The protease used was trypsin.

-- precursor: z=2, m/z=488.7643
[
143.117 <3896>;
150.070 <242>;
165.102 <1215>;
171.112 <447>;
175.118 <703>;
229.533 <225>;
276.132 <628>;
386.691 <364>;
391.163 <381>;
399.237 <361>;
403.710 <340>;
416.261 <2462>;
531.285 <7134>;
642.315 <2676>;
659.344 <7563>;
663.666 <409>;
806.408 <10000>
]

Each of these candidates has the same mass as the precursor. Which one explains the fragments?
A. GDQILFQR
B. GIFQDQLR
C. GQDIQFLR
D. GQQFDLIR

Select B (GIFQDQLR).

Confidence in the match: almost certain, 99%
Interpreted peaks:
- a2, 143.117
- b2, 171.112
- y1, 175.118
- int FQ, 276.132
- y3-17, 399.237
- y6(2+), 403.710
- y3, 416.261
- y4, 531.285
- y5-17, 642.315
- y5, 659.344
- y6, 806.408